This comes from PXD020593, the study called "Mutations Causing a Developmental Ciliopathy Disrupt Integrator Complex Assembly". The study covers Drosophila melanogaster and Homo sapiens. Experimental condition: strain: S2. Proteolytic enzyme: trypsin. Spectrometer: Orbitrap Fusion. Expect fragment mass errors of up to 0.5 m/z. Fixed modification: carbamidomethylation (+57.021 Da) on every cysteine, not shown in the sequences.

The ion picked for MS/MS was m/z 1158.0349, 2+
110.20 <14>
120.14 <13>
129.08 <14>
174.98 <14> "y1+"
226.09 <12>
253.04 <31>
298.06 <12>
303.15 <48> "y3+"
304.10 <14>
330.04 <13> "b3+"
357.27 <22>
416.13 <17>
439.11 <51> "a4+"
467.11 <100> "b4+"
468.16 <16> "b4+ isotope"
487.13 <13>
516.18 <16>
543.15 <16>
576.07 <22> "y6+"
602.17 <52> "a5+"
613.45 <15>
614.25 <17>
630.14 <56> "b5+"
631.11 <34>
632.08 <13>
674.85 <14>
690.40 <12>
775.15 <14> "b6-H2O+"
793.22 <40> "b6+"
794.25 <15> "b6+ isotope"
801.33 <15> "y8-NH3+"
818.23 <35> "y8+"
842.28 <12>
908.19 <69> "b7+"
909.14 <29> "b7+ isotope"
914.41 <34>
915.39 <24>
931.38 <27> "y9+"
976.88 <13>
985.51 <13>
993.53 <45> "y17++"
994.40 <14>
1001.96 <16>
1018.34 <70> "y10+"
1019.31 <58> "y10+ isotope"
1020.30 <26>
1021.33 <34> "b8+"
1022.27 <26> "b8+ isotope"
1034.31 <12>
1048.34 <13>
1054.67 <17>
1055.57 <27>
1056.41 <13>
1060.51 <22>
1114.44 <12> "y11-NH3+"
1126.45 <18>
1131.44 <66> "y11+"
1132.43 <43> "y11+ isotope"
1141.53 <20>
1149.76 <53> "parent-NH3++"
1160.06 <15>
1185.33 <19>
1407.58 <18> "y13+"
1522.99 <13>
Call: DVDHYYDLYLSLQNSADAGR [firm, 99%]
Precursor error: +2.2 ppm | Intensity explained: 62% | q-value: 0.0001 | Protein match: Inhibitor of growth protein (Dmel\CG7379, Q9VEF5) | Location: 52-71 | Protein's organism: Drosophila melanogaster | Order not shown by the fragments: D1-D3, Q13-N14, S15-D17, A18-G19